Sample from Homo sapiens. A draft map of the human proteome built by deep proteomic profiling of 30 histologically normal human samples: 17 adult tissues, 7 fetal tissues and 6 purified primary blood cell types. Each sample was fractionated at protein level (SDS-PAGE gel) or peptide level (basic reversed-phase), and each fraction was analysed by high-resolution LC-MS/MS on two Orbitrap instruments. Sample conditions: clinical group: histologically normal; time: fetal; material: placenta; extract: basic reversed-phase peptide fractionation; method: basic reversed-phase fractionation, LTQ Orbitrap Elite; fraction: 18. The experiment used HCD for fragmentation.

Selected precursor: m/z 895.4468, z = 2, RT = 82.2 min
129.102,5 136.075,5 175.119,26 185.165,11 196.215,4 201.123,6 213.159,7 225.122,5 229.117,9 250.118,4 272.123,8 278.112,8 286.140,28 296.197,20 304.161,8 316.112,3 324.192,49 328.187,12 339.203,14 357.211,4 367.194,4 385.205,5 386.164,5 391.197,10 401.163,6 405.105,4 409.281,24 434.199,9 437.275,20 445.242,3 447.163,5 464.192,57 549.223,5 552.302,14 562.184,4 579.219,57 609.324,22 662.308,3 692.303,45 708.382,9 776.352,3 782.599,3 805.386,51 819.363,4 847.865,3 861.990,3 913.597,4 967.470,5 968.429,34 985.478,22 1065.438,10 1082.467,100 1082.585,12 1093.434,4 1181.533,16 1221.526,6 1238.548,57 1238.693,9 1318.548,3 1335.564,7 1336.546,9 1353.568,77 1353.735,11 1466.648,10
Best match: [Gln->pyro-Glu]-QLVIDGVNYLIDC[Carbamidomethyl]ER
Chance of being right: 99%
Molecular formula: C78H124N20O26S; Intensity explained: 47%; Source protein: Creatine kinase U-type, mitochondrial (CKMT1A, P12532); Taxon: Homo sapiens; Measured neutral mass: 1788.879 Da; Order taken from the database: Q1-L2, V7-Y9
Fragment assignments: y(1) +R = 175.119; y(2) +E = 304.161; y(3) +C[Carbamidomethyl] = 464.192; y(4) +D = 579.219; y(5) +I = 692.303; y(6) +L = 805.386; b(2) +[Gln->pyro-Glu]-QL = 225.122; b(3) +V = 324.192; b(4) +I = 437.275; b(5) +D = 552.302; b(6) +G = 609.324; y(3)-17 = 447.163; a(3) = 296.197; a(4) = 409.281; int DGV = 272.123; int IDG = 286.140; int VID = 328.187; int VIDG = 385.205; int DGVN = 386.164; int NYL = 391.197; int DC[Carbamidomethyl]E = 405.105; imm Y = 136.075